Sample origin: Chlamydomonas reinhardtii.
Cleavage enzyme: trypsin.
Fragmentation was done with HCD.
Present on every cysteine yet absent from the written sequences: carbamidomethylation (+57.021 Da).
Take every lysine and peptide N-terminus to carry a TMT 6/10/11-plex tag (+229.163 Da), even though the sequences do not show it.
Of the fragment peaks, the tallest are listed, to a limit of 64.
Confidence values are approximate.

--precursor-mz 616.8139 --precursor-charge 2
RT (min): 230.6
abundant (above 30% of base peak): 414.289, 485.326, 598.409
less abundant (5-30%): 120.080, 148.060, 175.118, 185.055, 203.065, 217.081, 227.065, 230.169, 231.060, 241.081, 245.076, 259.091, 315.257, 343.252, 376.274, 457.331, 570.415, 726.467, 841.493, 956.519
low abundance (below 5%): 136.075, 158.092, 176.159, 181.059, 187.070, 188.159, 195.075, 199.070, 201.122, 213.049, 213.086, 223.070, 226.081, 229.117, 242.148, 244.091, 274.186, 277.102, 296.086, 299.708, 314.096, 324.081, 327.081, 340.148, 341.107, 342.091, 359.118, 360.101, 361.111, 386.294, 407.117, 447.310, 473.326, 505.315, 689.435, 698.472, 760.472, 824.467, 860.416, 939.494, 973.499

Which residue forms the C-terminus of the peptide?
E = glutamate.

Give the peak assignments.
148.060 is y1, 203.065 is internal DD-28, 217.081 is internal DE-28, 227.065 is internal DE-18, 230.169 is intact tag, 231.060 is internal DD, 242.148 is internal LQ, 244.091 is internal QD, 245.076 is internal DE, 259.091 is y2-18, 277.102 is y2, 315.257 is a1, 342.091 is internal DDE-18, 343.252 is b1, 359.118 is internal QDD, 360.101 is internal DDE, 386.294 is a2, 414.289 is b2, 457.331 is a3, 485.326 is b3, 570.415 is a4, 598.409 is b4, 698.472 is a5, 726.467 is b5, 824.467 is b6-17, 841.493 is b6, 939.494 is b7-17, 956.519 is b7

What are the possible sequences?
1. LAALQDDEE (high)